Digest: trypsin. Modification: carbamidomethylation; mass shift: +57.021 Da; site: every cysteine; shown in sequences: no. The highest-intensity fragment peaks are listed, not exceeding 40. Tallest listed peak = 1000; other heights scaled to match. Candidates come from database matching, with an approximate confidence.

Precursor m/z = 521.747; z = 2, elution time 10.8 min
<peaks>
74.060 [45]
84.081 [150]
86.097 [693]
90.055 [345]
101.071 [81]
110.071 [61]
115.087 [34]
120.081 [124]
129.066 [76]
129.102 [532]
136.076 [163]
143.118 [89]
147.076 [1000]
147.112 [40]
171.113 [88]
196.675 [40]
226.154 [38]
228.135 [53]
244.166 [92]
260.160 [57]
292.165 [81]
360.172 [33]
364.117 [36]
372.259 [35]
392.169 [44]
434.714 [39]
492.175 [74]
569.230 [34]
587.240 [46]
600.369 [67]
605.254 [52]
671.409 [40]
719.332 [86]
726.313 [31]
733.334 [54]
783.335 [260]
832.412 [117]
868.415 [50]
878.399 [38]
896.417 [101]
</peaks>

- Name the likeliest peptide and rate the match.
  YKSEM(+15.99)AGIGA
Estimated probability: 99%

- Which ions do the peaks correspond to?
  84.081,imm(K-NH3)
86.097,imm(L/I)
90.055,y1
129.066,y2-H2O
136.076,imm(Y)
143.118,int(GI-CO)
147.076,y2
171.113,int(GI)
228.135,int(GIG)
260.160,y3
292.165,b2
364.117,int(SEM(+15.99))
392.169,b7++
719.332,b7-CH4SO
726.313,b6
783.335,b7
878.399,b8-H2O
896.417,b8

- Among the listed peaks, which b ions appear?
  b2, b6, b7 and b8.